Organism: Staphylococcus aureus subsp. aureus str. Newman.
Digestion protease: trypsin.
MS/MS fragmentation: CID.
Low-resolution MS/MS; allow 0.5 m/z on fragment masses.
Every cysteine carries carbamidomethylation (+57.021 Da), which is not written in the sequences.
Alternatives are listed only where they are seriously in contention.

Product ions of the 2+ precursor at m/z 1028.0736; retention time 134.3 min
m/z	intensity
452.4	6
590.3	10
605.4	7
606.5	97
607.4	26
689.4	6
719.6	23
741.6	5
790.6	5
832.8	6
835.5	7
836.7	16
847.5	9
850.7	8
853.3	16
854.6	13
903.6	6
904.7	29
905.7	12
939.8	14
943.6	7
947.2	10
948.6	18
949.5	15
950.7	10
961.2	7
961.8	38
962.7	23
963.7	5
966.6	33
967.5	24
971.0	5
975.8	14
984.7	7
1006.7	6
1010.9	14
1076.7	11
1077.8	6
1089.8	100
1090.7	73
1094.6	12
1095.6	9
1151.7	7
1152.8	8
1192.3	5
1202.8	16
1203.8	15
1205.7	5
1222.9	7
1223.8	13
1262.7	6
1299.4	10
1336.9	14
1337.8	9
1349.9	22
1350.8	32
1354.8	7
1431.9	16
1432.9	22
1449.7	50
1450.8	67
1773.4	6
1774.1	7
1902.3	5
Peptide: QVTDYVFIGAGGGAIPLLQK(+8), probability 0.99
PTMs: a heavy SILAC label on K20
Elemental formula: C89[13C]6H151N21[15N]2O27
Calculated mass: 2054.1292 Da
Precursor mass error: +1.7 ppm
Share of listed intensity explained: 61%
Bonds covered: 9 of 19
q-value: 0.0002
Organism: Staphylococcus aureus
Matched peaks:
b5-NH3	590.3
y5	606.5
b6-NH3	689.4
y6	719.6
y7	790.6
b7-H2O	835.5
y8	847.5
y9	904.7
y9 M+1	905.7
y10-H2O	943.6
b8-H2O	948.6
y10	961.8
y10 M+1	962.7
b8	966.6
b8 M+1	967.5
b9-NH3	1006.7
b10-H2O	1076.7
y12	1089.8
y12 M+1	1090.7
b10	1094.6
b10 M+1	1095.6
b11	1151.7
y13	1202.8
y13 M+1	1203.8
y14	1349.9
y15-NH3	1431.9
b15	1449.7